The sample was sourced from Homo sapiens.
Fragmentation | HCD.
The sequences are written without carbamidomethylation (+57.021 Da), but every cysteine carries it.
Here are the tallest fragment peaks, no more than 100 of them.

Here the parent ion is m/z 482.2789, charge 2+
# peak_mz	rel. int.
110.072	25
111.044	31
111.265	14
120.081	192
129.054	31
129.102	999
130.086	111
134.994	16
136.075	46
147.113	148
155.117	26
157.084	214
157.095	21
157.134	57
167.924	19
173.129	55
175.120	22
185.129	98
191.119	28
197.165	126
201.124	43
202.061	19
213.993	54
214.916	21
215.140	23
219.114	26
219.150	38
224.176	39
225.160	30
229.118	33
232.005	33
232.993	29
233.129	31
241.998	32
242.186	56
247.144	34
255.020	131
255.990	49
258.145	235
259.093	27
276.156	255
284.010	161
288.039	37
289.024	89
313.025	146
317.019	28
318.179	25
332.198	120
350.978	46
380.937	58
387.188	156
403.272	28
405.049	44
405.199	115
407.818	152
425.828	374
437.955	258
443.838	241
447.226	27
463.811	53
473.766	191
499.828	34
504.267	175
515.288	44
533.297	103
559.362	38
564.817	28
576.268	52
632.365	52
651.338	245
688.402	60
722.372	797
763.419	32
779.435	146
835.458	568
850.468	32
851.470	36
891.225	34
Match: KLAFVEEK [99%]
Modified residues: none
Chemical formula: C45H74N10O13
Calculated mass: 962.5437 Da
Source protein: Sentrin-specific protease 8 (SENP8, Q96LD8)
Location: 146-153
Organism: Homo sapiens
Observed mass: 962.543 Da
Peak assignments: 120.081 (immonium F), 129.102 (y(1)-H2O), 130.086 (y(1)-NH3), 147.113 (y(1)), 157.134 (int. LA-CO), 185.129 (int. LA), 191.119 (int. AF-CO), 201.124 (int. VE-CO), 219.114 (int. AF), 219.150 (int. FV-CO), 224.176 (b(2)-H2O), 225.160 (b(2)-NH3), 229.118 (int. VE), 242.186 (b(2)), 247.144 (int. FV), 258.145 (y(2)-H2O), 259.093 (int. EE), 276.156 (y(2)), 318.179 (int. AFV), 332.198 (int. LAF), 387.188 (y(3)-H2O), 405.199 (y(3)), 447.226 (int. AFVE), 473.766 (precursor-NH3^2), 504.267 (y(4)), 559.362 (b(5)), 651.338 (y(5)), 688.402 (b(6)), 722.372 (y(6)), 835.458 (y(7))